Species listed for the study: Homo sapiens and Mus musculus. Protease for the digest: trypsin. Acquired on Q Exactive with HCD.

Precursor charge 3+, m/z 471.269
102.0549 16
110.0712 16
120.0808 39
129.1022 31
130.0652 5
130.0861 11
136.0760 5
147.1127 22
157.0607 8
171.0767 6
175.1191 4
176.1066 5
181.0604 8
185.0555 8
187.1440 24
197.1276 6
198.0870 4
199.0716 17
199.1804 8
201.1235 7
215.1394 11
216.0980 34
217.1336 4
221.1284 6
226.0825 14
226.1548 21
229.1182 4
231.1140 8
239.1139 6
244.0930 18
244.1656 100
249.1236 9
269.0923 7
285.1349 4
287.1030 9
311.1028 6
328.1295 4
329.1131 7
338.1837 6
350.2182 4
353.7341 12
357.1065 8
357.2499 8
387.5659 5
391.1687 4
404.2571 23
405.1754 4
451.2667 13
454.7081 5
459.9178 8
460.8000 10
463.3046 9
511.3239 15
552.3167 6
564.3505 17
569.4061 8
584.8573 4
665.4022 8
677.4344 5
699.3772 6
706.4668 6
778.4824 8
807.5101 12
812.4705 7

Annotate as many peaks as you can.
y1 +K = 147.1127, y2 +P = 244.1656, y3 +I = 357.2499, y5 +VL = 569.4061, y6 +H = 706.4668, y6++ = 353.7341, y7 +T = 807.5101, y7++ = 404.2571, y8++ +I = 460.8000, y9++ +T = 511.3239, y10++ +F = 584.8573, b2 +NE = 244.0930, y1-H2O = 129.1022, y1-NH3 = 130.0861, y2-H2O = 226.1548, b2-H2O = 226.0825, a2 = 216.0980, internal-TI-CO = 187.1440, internal-TI-H2O = 197.1276, internal-TI = 215.1394, internal-FT-CO = 221.1284, internal-FT-H2O = 231.1140, internal-TH = 239.1139, internal-FT = 249.1236, internal-THV = 338.1837, internal-HVL = 350.2182, internal-ITHV = 451.2667, internal-HVLI = 463.3046, imm. E = 102.0549, imm. H = 110.0712, imm. F = 120.0808

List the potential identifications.
NEFTITHVLIPK
Conf.: firm, 99%

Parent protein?
STAM-binding protein (STAMBP, O95630, Homo sapiens), residues 292 to 303.

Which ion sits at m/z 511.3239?
At m/z 511.3239: y9++, corresponding to the last 9 residues (TITHVLIPK), charge 2+.